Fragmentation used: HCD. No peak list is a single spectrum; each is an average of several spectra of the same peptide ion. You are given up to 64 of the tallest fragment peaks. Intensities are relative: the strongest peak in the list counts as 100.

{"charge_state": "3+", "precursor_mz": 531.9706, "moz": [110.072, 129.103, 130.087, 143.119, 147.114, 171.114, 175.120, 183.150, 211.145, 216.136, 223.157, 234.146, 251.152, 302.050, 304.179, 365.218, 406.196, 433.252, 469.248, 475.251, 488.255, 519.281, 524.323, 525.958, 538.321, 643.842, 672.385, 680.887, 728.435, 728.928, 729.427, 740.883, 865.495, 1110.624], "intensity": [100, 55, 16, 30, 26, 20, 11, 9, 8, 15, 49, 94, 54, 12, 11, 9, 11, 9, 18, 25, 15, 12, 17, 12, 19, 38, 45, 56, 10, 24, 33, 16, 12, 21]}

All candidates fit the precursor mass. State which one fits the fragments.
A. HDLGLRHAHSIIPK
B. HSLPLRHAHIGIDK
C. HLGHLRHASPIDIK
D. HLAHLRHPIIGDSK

Result: D, HLAHLRHPIIGDSK. Ion matches (b and y): 3 for A, 2 for B, 4 for C and 12 for D.

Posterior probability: 0.99
Ion assignments: 147.114 -> y1, 234.146 -> y2, 406.196 -> y4, 519.281 -> y5, 672.385 -> y12 2+, 728.928 -> y13 2+, 251.152 -> b2, 728.435 -> b6, 865.495 -> b7, 433.252 -> b7 2+, 538.321 -> b9 2+, 680.887 -> b12 2+, 129.103 -> y1-H2O, 130.087 -> y1-NH3, 216.136 -> y2-H2O, 304.179 -> b3-H2O, 223.157 -> a2, 143.119 -> internal IG-CO, 171.114 -> internal IG, 183.150 -> internal PI-CO, 211.145 -> internal PI, 110.072 -> immonium H, 729.427 -> y13 2+ M+1